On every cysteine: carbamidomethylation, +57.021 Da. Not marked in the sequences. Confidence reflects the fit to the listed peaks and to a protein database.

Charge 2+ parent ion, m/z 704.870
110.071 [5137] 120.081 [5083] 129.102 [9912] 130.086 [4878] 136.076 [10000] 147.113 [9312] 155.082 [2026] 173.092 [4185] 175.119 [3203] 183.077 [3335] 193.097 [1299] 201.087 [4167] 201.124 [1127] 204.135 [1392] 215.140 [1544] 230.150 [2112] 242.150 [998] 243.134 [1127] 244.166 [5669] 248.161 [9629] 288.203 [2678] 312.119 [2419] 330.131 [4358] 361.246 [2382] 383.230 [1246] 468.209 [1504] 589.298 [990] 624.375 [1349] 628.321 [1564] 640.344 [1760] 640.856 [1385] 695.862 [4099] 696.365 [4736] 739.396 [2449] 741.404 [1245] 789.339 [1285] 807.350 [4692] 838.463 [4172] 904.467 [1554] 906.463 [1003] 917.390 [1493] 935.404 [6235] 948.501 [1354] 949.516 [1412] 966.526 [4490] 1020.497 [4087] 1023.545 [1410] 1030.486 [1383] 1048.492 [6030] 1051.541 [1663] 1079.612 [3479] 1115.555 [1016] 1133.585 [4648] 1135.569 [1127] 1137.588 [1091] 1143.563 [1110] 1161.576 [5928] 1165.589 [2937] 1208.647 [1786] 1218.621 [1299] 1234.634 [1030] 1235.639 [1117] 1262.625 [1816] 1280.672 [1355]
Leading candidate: EAELQVDQILTK, carrying a sodium ion in place of a proton (+21.982 Da) at an undetermined site
Conf.: 90%
Protein: Laminin subunit alpha-3 (LAMA3, Q16787)
Residues: 2468-2479
Protein's organism: Homo sapiens
Precursor neutral mass: 1407.725 Da
Assignments:
147.113,y1
248.161,y2
361.246,y3
739.396,y6
838.463,y7
966.526,y8
1079.612,y9
1208.647,y10
640.344,y11++
201.087,b2
330.131,b3
807.350,b7
935.404,b8
1048.492,b9
1161.576,b10
1262.625,b11
129.102,y1-H2O
130.086,y1-NH3
230.150,y2-H2O
183.077,b2-H2O
312.119,b3-H2O
789.339,b7-H2O
917.390,b8-H2O
1030.486,b9-H2O
1143.563,b10-H2O
173.092,a2
1020.497,a9
1133.585,a10
1234.634,a11
695.862,p-H2O++
215.140,internal-LT
242.150,internal-LQ
243.134,internal-EL
696.365,p-H2O++ isotope
1235.639,a11 isotope

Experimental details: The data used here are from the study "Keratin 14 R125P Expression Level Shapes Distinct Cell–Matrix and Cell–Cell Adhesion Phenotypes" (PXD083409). The origin of the sample is Homo sapiens. Recorded for this sample: material: integrin adhesion complexes from keratinocytes; time: 72 h culture; extract: DTBP-crosslinked integrin adhesion complex isolation, in-gel trypsin digestion. For digestion, trypsin was used. Tandem mass spectra were obtained on Q Exactive HF.